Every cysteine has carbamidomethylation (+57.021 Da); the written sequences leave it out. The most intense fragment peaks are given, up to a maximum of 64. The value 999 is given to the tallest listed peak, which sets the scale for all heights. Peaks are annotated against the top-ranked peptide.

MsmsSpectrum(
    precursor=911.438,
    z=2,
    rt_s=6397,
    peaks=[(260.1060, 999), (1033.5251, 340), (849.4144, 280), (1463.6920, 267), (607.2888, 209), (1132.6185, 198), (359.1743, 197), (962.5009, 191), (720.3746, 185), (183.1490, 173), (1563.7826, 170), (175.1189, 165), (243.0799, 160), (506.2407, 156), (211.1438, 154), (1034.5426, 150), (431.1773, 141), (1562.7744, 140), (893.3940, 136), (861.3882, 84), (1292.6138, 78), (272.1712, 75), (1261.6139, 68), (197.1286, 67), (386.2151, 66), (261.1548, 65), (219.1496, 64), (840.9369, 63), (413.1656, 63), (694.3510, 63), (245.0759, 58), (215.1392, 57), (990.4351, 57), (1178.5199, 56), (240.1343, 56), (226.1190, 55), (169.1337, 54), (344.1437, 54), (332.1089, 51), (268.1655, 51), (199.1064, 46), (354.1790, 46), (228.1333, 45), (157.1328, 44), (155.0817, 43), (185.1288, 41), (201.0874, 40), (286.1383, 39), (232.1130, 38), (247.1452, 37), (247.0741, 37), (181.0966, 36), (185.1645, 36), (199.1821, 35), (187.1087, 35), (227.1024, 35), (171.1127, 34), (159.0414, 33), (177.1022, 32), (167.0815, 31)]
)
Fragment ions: 261.1548 [y2+ +NK], 506.2407 [y4+ +NM], 607.2888 [y5+ +T], 720.3746 [y6+ +I], 849.4144 [y7+ +E], 962.5009 [y8+ +I], 1033.5251 [y9+ +A], 1132.6185 [y10+ +V], 1463.6920 [y13+ +SDE], 1562.7744 [y14+ +V], 260.1060 [b2+ +MQ], 359.1743 [b3+ +V], 243.0799 [b2-NH3+], 232.1130 [a2+], 157.1328 [int. AI-CO], 171.1127 [int. VA], 185.1288 [int. AI], 187.1087 [int. VS], 197.1286 [int. IT-H2O], 215.1392 [int. IT], 228.1333 [int. QV], 245.0759 [int. DE], 332.1089 [int. SDE], 344.1437 [int. DEV], 431.1773 [int. VSDE], 1563.7826 [y14+ iso1]
Best match: MQVSDEVAIEITNMNK
Confidence in the match: 0.99
Runners-up: none close
Modifications: none
Theoretical neutral mass: 1820.8648 Da
Bonds covered: 10 of 15
Protein: Glutamate/glutamine/aspartate/asparagine ABC transporter, ATP-binding protein (SPO0522, Q5LW21)
Precursor neutral mass: 1820.861 Da

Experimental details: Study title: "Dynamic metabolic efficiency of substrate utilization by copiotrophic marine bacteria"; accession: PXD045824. The study's record names Alteromonas macleodii and Ruegeria pomeroyi DSS-3. The proteins underwent trypsin digestion. Analysis was carried out on Orbitrap Fusion.